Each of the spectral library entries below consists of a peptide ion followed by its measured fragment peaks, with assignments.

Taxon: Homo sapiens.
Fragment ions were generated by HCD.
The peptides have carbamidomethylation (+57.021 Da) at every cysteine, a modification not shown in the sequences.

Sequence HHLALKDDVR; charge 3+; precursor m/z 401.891
110.072	29	imm. H
120.081	2	?
129.103	37	?
136.076	2	?
138.066	1	b2++
147.113	1	?
158.093	1	y1-NH3
173.129	1	?
175.119	11	y1
202.109	2	?
223.156	4	internal-HL-CO
239.163	7	?
242.187	3	internal-LK
247.130	1	a2
251.150	7	internal-HL
257.161	3	y2-NH3
258.099	8	?
274.188	100	y2
275.125	21	b2
304.177	3	?
322.188	5	internal-HLA
350.183	8	?
359.156	3	internal-KDD
370.200	8	b3-H2O
388.208	5	b3
389.215	8	y3
435.272	3	internal-HLAL
459.247	18	b4
463.270	2	?
465.741	3	b8++
472.240	1	internal-LKDD
504.242	25	y4
543.282	2	?
544.340	5	a5
554.322	1	b5-H2O
572.331	14	b5
603.314	2	?
632.338	10	y5
656.362	4	?
745.415	3	y6
793.425	5	?
816.462	5	y7
Probability: 99%

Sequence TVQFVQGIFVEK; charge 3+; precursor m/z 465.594
143.118	19	?
147.112	28	y1
166.086	9	?
173.128	91	a2
175.119	15	?
177.102	23	?
183.113	7	b2-H2O
186.088	5	internal-QG
201.123	48	b2
219.148	28	internal-FV-CO
228.133	13	internal-VQ
229.117	11	internal-VE
230.129	5	?
231.112	17	?
240.134	11	?
247.144	23	internal-FV
248.138	14	internal-QF-CO
258.145	44	y2-H2O
274.164	20	?
276.132	16	internal-QF
276.158	39	y2
286.139	4	?
312.155	12	b3-NH3
318.181	28	internal-GIF
329.181	100	b3
340.149	8	?
363.198	13	?
375.220	40	y3
376.184	8	internal-FVE
387.201	9	?
401.218	4	?
401.727	14	y7-H2O++
403.198	11	?
411.096	4	?
429.212	11	?
435.723	5	?
448.254	13	a4
450.894	7	?
451.227	10	?
458.239	9	b4-H2O
476.249	34	b4
476.280	28	?
477.244	17	?
488.319	11	?
498.339	33	?
522.292	99	y4
528.279	8	?
557.308	5	b5-H2O
560.469	13	?
575.317	18	b5
581.266	10	?
588.824	5	y10-H2O++
589.372	14	?
635.374	10	y5
668.399	5	?
692.397	96	y6
702.431	33	?
714.486	5	?
760.400	10	b7
802.442	10	y7-H2O
803.428	50	y7-NH3
817.454	17	?
820.455	23	y7
919.523	11	y8
Probability: 99%